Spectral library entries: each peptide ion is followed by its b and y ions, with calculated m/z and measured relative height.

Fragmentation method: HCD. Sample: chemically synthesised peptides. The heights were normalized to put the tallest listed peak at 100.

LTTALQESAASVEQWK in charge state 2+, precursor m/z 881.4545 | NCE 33
m/z 147.113 (I 15.9) [y1+]
m/z 215.139 (I 24.1) [b2+]
m/z 316.187 (I 16.9) [b3+]
m/z 333.192 (I 38.5) [y2+]
m/z 387.224 (I 60.7) [b4+]
m/z 461.251 (I 34.1) [y3+]
m/z 500.308 (I 14.0) [b5+]
m/z 590.293 (I 64.4) [y4+]
m/z 628.366 (I 4.6) [b6+]
m/z 689.362 (I 20.9) [y5+]
m/z 757.409 (I 5.9) [b7+]
m/z 774.389 (I 15.3) [y14++]
m/z 776.394 (I 70.2) [y6+]
m/z 847.431 (I 62.6) [y7+]
m/z 918.468 (I 50.1) [y8+]
m/z 986.515 (I 13.7) [b10+]
m/z 1005.500 (I 99.2) [y9+]
m/z 1073.547 (I 27.4) [b11+]
m/z 1134.543 (I 100.0) [y10+]
m/z 1262.601 (I 78.4) [y11+]
m/z 1375.685 (I 52.1) [y12+]
m/z 1429.717 (I 3.2) [b14+]
m/z 1446.722 (I 15.4) [y13+]
m/z 1547.770 (I 8.0) [y14+]

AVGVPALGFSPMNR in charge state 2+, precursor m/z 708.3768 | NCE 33
m/z 171.113 (I 14.7) [b2+]
m/z 175.119 (I 2.8) [y1+]
m/z 228.134 (I 37.0) [b3+]
m/z 289.162 (I 0.6) [y2+]
m/z 327.203 (I 3.6) [b4+]
m/z 420.202 (I 0.5) [y3+]
m/z 424.255 (I 0.8) [b5+]
m/z 461.234 (I 0.4) [y8++]
m/z 495.293 (I 0.7) [b6+]
m/z 517.255 (I 6.3) [y4+]
m/z 545.279 (I 9.3) [y10++]
m/z 604.287 (I 6.6) [y5+]
m/z 751.356 (I 4.6) [y6+]
m/z 808.377 (I 24.5) [y7+]
m/z 921.461 (I 15.3) [y8+]
m/z 992.498 (I 8.9) [y9+]
m/z 1089.551 (I 100.0) [y10+]
m/z 1245.641 (I 4.9) [y12+]

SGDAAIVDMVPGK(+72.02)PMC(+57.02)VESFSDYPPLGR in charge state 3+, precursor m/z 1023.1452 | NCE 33
m/z 145.061 (I 7.0) [b2+]
m/z 175.119 (I 32.9) [y1+]
m/z 232.140 (I 11.4) [y2+]
m/z 260.088 (I 39.1) [b3+]
m/z 331.125 (I 27.3) [b4+]
m/z 402.162 (I 74.5) [b5+]
m/z 442.277 (I 22.5) [y4+]
m/z 515.246 (I 25.7) [b6+]
m/z 539.330 (I 60.2) [y5+]
m/z 702.393 (I 100.0) [y6+]
m/z 817.420 (I 16.9) [y7+]
m/z 904.452 (I 42.3) [y8+]
m/z 1051.521 (I 28.7) [y9+]
m/z 1138.553 (I 46.9) [y10+]
m/z 1267.595 (I 47.5) [y11+]
m/z 1366.664 (I 13.7) [y12+]

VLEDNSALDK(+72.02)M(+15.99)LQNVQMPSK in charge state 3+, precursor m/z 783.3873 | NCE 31
m/z 147.113 (I 15.1) [y1+]
m/z 166.102 (I 0.2) [y3++]
m/z 213.160 (I 28.4) [b2+]
m/z 234.145 (I 15.2) [y2+]
m/z 331.198 (I 100.0) [y3+]
m/z 402.208 (I 0.5) [y7++]
m/z 457.229 (I 9.4) [b4+]
m/z 462.238 (I 26.5) [y4+]
m/z 466.237 (I 0.7) [y8++]
m/z 522.779 (I 0.6) [y9++]
m/z 571.272 (I 3.7) [b5+]
m/z 579.288 (I 3.2) [b10++]
m/z 590.297 (I 15.3) [y5+]
m/z 596.297 (I 2.3) [y10++]
m/z 652.806 (I 1.1) [b11++]
m/z 658.304 (I 4.4) [b6+]
m/z 689.365 (I 11.4) [y6+]
m/z 696.355 (I 4.9) [y11++]
m/z 729.341 (I 3.3) [b7+]
m/z 753.868 (I 0.6) [y12++]
m/z 803.408 (I 25.4) [y7+]
m/z 810.410 (I 0.1) [y13++]
m/z 830.398 (I 1.3) [b14++]
m/z 842.425 (I 5.5) [b8+]
m/z 845.929 (I 0.2) [y14++]
m/z 879.933 (I 2.8) [b15++]
m/z 889.445 (I 0.1) [y15++]
m/z 931.467 (I 16.7) [y8+]
m/z 943.962 (I 0.4) [b16++]
m/z 946.466 (I 0.6) [y16++]
m/z 957.452 (I 9.0) [b9+]
m/z 1044.551 (I 13.4) [y9+]
m/z 1068.501 (I 0.2) [y18++]
m/z 1157.568 (I 4.2) [b10+]
m/z 1191.586 (I 5.5) [y10+]
m/z 1304.604 (I 5.4) [b11+]
m/z 1391.702 (I 1.8) [y11+]
m/z 1417.688 (I 1.3) [b12+]
m/z 1506.729 (I 2.4) [y12+]
m/z 1619.813 (I 0.8) [y13+]
m/z 1690.850 (I 0.4) [y14+]

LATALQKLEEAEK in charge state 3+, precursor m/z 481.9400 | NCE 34
m/z 147.113 (I 74.4) [y1+]
m/z 185.128 (I 72.6) [b2+]
m/z 276.155 (I 16.3) [y2+]
m/z 286.176 (I 20.7) [b3+]
m/z 347.193 (I 34.7) [y3+]
m/z 357.213 (I 8.5) [b4+]
m/z 423.732 (I 8.9) [y7++]
m/z 476.235 (I 41.1) [y4+]
m/z 487.761 (I 13.1) [y8++]
m/z 544.303 (I 33.1) [y9++]
m/z 579.822 (I 30.0) [y10++]
m/z 605.278 (I 47.0) [y5+]
m/z 630.346 (I 53.8) [y11++]
m/z 665.864 (I 40.7) [y12++]
m/z 718.362 (I 79.4) [y6+]
m/z 846.457 (I 100.0) [y7+]
m/z 974.515 (I 37.5) [y8+]
m/z 1087.599 (I 33.6) [y9+]
m/z 1158.636 (I 15.5) [y10+]

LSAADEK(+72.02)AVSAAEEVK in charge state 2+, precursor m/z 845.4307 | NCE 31
m/z 147.113 (I 31.6) [y1+]
m/z 201.123 (I 34.0) [b2+]
m/z 246.181 (I 11.1) [y2+]
m/z 272.160 (I 31.3) [b3+]
m/z 343.198 (I 22.1) [b4+]
m/z 375.224 (I 9.3) [y3+]
m/z 458.225 (I 16.3) [b5+]
m/z 504.266 (I 26.1) [y4+]
m/z 522.764 (I 1.3) [b10++]
m/z 552.301 (I 3.7) [y10++]
m/z 575.304 (I 14.5) [y5+]
m/z 587.267 (I 33.6) [b6+]
m/z 593.801 (I 3.3) [b12++]
m/z 616.822 (I 3.4) [y11++]
m/z 646.341 (I 13.4) [y6+]
m/z 733.373 (I 99.3) [y7+]
m/z 772.378 (I 4.9) [b15++]
m/z 787.383 (I 6.7) [b7+]
m/z 788.889 (I 0.9) [y15++]
m/z 832.441 (I 60.3) [y8+]
m/z 858.420 (I 6.8) [b8+]
m/z 903.478 (I 100.0) [y9+]
m/z 957.489 (I 0.6) [b9+]
m/z 1103.594 (I 50.7) [y10+]
m/z 1232.637 (I 19.4) [y11+]
m/z 1315.638 (I 1.4) [b13+]
m/z 1347.664 (I 38.6) [y12+]
m/z 1418.701 (I 4.5) [y13+]
m/z 1489.738 (I 2.2) [y14+]

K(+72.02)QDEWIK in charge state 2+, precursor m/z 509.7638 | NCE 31
m/z 147.113 (I 100.0) [y1+]
m/z 260.197 (I 32.0) [y2+]
m/z 288.163 (I 0.2) [y4++]
m/z 329.182 (I 33.0) [b2+]
m/z 380.169 (I 4.7) [b5++]
m/z 409.706 (I 1.9) [y6++]
m/z 436.711 (I 0.3) [b6++]
m/z 444.209 (I 17.1) [b3+]
m/z 446.276 (I 17.5) [y3+]
m/z 573.251 (I 26.9) [b4+]
m/z 575.319 (I 12.5) [y4+]
m/z 690.346 (I 63.0) [y5+]
m/z 759.331 (I 11.7) [b5+]
m/z 818.404 (I 39.0) [y6+]
m/z 872.415 (I 4.8) [b6+]

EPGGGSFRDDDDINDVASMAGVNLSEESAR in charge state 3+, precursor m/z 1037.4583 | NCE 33
m/z 175.119 (I 31.4) [y1+]
m/z 333.188 (I 8.2) [y3+]
m/z 462.231 (I 6.7) [y4+]
m/z 678.305 (I 22.7) [y6+]
m/z 791.389 (I 9.9) [y7+]
m/z 795.819 (I 10.4) [b15++]
m/z 905.432 (I 47.6) [y8+]
m/z 1004.501 (I 14.5) [y9+]
m/z 1061.522 (I 100.0) [y10+]
m/z 1132.559 (I 70.1) [y11+]
m/z 1248.476 (I 9.8) [b12+]
m/z 1263.600 (I 19.0) [y12+]
m/z 1350.632 (I 31.1) [y13+]
m/z 1421.669 (I 35.0) [y14+]
m/z 1590.630 (I 10.0) [b15+]

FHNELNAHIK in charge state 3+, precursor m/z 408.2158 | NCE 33
m/z 147.113 (I 19.6) [y1+]
m/z 199.132 (I 7.2) [y3++]
m/z 234.650 (I 3.5) [y4++]
m/z 260.197 (I 21.1) [y2+]
m/z 264.614 (I 4.5) [b4++]
m/z 285.135 (I 100.0) [b2+]
m/z 291.672 (I 2.1) [y5++]
m/z 397.256 (I 24.6) [y3+]
m/z 399.178 (I 49.3) [b3+]
m/z 468.293 (I 23.9) [y4+]
m/z 528.220 (I 51.0) [b4+]
m/z 538.286 (I 2.9) [y9++]
m/z 582.336 (I 26.7) [y5+]
m/z 641.304 (I 6.3) [b5+]
m/z 695.420 (I 8.0) [y6+]
m/z 755.347 (I 4.0) [b6+]
m/z 824.462 (I 2.3) [y7+]
m/z 826.384 (I 2.5) [b7+]
m/z 938.505 (I 1.7) [y8+]

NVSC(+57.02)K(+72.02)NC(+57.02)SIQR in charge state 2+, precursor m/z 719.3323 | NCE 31
m/z 175.119 (I 70.4) [y1+]
m/z 214.119 (I 77.4) [b2+]
m/z 301.151 (I 13.6) [b3+]
m/z 303.178 (I 41.7) [y2+]
m/z 416.262 (I 15.7) [y3+]
m/z 489.245 (I 0.4) [y7++]
m/z 503.294 (I 47.4) [y4+]
m/z 568.247 (I 1.0) [b9++]
m/z 569.261 (I 1.2) [y8++]
m/z 612.777 (I 0.2) [y9++]
m/z 661.297 (I 4.2) [b5+]
m/z 777.367 (I 100.0) [y6+]
m/z 935.371 (I 0.3) [b7+]
m/z 1323.614 (I 0.2) [y10+]

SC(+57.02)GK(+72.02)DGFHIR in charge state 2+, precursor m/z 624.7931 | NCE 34
m/z 175.119 (I 19.8) [y1+]
m/z 288.203 (I 15.4) [y2+]
m/z 305.091 (I 22.8) [b3+]
m/z 315.180 (I 0.3) [y5++]
m/z 372.693 (I 1.1) [y6++]
m/z 425.262 (I 19.1) [y3+]
m/z 472.751 (I 3.9) [y7++]
m/z 501.262 (I 9.0) [y8++]
m/z 572.330 (I 6.6) [y4+]
m/z 629.352 (I 54.2) [y5+]
m/z 677.256 (I 2.6) [b6+]
m/z 744.379 (I 58.0) [y6+]
m/z 944.495 (I 16.8) [y7+]
m/z 1001.516 (I 100.0) [y8+]

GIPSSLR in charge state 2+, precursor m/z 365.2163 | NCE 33
m/z 171.113 (I 6.8) [b2+]
m/z 175.119 (I 49.1) [y1+]
m/z 280.164 (I 28.8) [y5++]
m/z 288.203 (I 9.3) [y2+]
m/z 375.235 (I 23.6) [y3+]
m/z 462.267 (I 100.0) [y4+]
m/z 559.320 (I 61.5) [y5+]

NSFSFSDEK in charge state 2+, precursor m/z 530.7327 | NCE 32
m/z 147.113 (I 18.9) [y1+]
m/z 202.082 (I 49.2) [b2+]
m/z 276.155 (I 32.7) [y2+]
m/z 349.151 (I 19.7) [b3+]
m/z 391.182 (I 9.3) [y3+]
m/z 430.195 (I 2.7) [y7++]
m/z 436.183 (I 1.5) [b4+]
m/z 478.214 (I 32.2) [y4+]
m/z 583.251 (I 0.3) [b5+]
m/z 625.283 (I 23.6) [y5+]
m/z 712.315 (I 100.0) [y6+]
m/z 859.383 (I 49.7) [y7+]
m/z 946.415 (I 18.7) [y8+]

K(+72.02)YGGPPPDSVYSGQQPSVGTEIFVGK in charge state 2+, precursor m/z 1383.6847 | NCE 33
m/z 147.113 (I 11.8) [y1+]
m/z 204.134 (I 69.9) [y2+]
m/z 303.203 (I 52.4) [y3+]
m/z 364.187 (I 9.1) [b2+]
m/z 421.208 (I 23.0) [b3+]
m/z 450.271 (I 69.0) [y4+]
m/z 478.230 (I 36.8) [b4+]
m/z 563.355 (I 28.1) [y5+]
m/z 575.282 (I 41.4) [b5+]
m/z 672.335 (I 14.9) [b6+]
m/z 689.320 (I 7.3) [b13++]
m/z 692.398 (I 17.0) [y6+]
m/z 793.445 (I 8.0) [y7+]
m/z 817.378 (I 2.2) [b15++]
m/z 850.467 (I 50.3) [y8+]
m/z 884.415 (I 11.2) [b8+]
m/z 949.535 (I 13.1) [y9+]
m/z 971.447 (I 8.9) [b9+]
m/z 1036.567 (I 8.8) [y10+]
m/z 1070.515 (I 12.6) [b10+]
m/z 1096.547 (I 11.9) [y21++]
m/z 1133.620 (I 100.0) [y11+]
m/z 1145.073 (I 10.1) [y22++]
m/z 1233.579 (I 8.4) [b11+]
m/z 1261.679 (I 5.0) [y12+]
m/z 1320.611 (I 3.1) [b12+]
m/z 1389.737 (I 2.1) [y13+]
m/z 1446.759 (I 11.3) [y14+]
m/z 1505.691 (I 3.7) [b14+]
m/z 1533.791 (I 12.2) [y15+]
m/z 1633.749 (I 4.9) [b15+]
m/z 1696.854 (I 11.7) [y16+]
m/z 1795.922 (I 2.9) [y17+]
m/z 1882.954 (I 4.0) [y18+]